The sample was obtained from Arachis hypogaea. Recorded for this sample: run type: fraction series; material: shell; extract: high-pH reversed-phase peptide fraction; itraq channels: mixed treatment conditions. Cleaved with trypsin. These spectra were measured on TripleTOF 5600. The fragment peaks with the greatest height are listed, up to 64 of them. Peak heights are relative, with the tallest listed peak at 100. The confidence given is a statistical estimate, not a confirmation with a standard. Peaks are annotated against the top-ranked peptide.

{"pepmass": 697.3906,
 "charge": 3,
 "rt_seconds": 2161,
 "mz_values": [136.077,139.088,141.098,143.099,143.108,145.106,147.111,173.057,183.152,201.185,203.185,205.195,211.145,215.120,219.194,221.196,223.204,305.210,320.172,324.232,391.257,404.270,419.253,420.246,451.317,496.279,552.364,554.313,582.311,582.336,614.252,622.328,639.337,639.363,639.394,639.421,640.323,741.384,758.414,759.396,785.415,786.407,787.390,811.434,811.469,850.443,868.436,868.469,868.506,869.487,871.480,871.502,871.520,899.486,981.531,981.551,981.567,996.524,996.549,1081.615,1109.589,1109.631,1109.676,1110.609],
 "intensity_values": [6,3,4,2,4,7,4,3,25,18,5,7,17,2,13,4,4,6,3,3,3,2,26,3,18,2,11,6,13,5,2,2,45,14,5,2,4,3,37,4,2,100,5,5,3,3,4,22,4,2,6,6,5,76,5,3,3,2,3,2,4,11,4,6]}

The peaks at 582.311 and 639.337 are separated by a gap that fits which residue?
A difference of 57.026 is observed; it matches glycine (G), residue mass 57.021.

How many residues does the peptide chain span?
Residues: 14.

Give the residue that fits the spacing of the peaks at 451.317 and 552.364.
The spacing comes out at 101.047. That corresponds to threonine (T), residue mass 101.048.

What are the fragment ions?
  451.317 y1 +K[+304.2054]
  552.364 y2 +T
  639.394 y3 +S
  811.434 y5 +DG
  868.469 y6 +G
  981.551 y7 +I
  419.253 b1 +[+304.2054]-N
  582.311 b2 +Y
  639.337 b3 +G
  786.407 b4 +F
  899.486 b5 +L
  996.549 b6 +P
  1109.631 b7 +L
  850.443 y6-H2O
  391.257 a1
  758.414 a4
  211.145 internal-LP
  496.279 internal-PLIGD
  136.077 Imm-Y
  305.210 cleaved tag

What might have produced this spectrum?
- [+304.2054]-NYGFLPLIGDGSTK[+304.2054] [0.99]